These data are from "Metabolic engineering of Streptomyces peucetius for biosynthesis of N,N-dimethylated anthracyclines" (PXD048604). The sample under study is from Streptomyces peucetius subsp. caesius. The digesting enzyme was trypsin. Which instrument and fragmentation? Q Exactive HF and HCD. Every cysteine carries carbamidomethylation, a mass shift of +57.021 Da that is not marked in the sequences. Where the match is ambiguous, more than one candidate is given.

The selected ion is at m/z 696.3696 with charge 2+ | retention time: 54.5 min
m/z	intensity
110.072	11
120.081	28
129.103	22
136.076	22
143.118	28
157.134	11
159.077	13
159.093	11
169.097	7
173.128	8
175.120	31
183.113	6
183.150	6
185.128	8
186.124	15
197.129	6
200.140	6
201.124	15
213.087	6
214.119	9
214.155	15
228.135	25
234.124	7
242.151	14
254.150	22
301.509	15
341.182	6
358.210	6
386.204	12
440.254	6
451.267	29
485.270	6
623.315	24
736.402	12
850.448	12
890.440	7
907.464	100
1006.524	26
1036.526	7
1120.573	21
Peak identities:
mz,ion
175.120,y1 +R
451.267,y3 +YL
623.315,y5 +GD
736.402,y6 +L
850.448,y7 +N
907.464,y8 +G
1006.524,y9 +V
1120.573,y10 +N
159.077,b2 +AS
386.204,b4 +LN
485.270,b5 +V
890.440,y8-NH3
254.150,b3-H2O
358.210,a4
173.128,internal SL-CO
183.113,internal SL-H2O
186.124,internal NV-CO
200.140,internal LN-CO
201.124,internal SL
214.119,internal NV
228.135,internal LN
136.076,Y immonium
Proposed sequence: ASLNVGNLGDYLR [0.99]
Monoisotopic mass: 1390.7205 Da
Share of listed intensity explained: 67%
Backbone bonds with an ion: 9 of 12